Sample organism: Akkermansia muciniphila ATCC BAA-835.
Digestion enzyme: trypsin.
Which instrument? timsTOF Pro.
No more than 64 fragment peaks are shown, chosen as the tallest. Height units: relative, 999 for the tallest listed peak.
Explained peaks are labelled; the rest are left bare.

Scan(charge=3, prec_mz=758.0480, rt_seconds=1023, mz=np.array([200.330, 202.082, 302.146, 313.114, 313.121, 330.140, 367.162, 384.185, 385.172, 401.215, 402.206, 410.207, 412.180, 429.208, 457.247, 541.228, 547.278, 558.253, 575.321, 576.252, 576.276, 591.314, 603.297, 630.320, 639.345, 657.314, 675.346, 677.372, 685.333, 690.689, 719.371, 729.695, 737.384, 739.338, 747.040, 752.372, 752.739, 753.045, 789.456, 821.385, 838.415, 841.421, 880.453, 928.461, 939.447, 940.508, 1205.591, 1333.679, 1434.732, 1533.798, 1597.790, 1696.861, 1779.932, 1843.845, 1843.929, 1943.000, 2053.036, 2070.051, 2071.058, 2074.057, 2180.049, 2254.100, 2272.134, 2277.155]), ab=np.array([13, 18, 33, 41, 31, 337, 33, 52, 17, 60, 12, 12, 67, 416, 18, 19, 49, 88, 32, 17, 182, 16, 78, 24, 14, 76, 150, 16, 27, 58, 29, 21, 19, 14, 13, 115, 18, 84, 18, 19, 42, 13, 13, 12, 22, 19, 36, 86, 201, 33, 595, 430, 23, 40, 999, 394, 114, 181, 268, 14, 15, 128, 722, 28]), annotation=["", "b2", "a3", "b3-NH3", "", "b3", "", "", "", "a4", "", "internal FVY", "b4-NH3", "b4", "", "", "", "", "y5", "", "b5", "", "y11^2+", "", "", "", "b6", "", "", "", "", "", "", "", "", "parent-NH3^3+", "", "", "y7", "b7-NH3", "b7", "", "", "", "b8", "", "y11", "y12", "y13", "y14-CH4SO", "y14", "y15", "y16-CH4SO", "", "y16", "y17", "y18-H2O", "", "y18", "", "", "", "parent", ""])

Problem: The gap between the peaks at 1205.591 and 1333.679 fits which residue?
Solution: Observed 128.088, residue mass 128.095, matched to lysine (K).

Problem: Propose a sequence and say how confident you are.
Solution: SNQVFVYTKPGM(ox)DITPTVMK
Match probability: 0.95

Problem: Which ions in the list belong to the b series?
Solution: b2, b3, b4, b5, b6, b7 and b8.

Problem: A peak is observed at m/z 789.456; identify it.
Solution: Peak m/z 789.456 -> y7: the last 7 residues (ITPTVMK), charge 1+.

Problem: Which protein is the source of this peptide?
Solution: Outer membrane chaperone Skp (OmpH) (Amuc_0405, B2UND1), residues 163 to 182.